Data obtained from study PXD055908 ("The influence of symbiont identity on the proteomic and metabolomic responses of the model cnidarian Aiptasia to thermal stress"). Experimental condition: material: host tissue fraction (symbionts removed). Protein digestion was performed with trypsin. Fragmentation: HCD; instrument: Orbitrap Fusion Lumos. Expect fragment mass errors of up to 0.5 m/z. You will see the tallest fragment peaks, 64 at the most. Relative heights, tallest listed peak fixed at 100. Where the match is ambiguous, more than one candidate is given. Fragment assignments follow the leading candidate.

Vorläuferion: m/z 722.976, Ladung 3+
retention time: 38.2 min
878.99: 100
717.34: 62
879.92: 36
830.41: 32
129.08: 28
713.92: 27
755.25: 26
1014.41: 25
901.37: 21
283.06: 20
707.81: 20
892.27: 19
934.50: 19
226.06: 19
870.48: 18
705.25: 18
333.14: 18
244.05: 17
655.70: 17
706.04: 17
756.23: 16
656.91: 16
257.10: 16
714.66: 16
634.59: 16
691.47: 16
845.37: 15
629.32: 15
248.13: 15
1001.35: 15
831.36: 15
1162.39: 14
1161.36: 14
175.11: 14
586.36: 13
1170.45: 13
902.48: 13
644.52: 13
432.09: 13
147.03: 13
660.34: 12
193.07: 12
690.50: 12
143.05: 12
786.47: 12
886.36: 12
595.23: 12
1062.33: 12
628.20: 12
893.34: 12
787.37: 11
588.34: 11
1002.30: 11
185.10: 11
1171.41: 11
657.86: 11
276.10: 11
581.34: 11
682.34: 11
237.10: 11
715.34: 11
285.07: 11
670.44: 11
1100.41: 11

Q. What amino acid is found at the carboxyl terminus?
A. Arginine (R)

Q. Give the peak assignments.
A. y1 = 175.11, b3 = 283.06, y15 3+ = 586.36, y5 or b6 = 595.23, y11 2+ = 707.81, precursor-H2O 3+ = 717.34, y6 = 755.25, y6 isotope = 756.23, y14 2+ or b15 2+ = 830.41, y15 2+ = 878.99, y7 = 892.27, y7 isotope = 893.34, b10 = 1014.41

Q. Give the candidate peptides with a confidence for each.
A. QGPQPSGTTC(cam)NFHC(cam)SEGFR
Chance of being right: 0.99
Lower-ranked matches: none close

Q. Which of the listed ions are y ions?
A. y1, y6, y7, y11 and y15.

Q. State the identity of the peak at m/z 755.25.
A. The m/z 755.25 peak is y6, meaning the last 6 residues (CSEGFR), charge 1+.

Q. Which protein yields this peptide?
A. ZP domain-containing protein (A0A913WWH9), residues 62 to 80.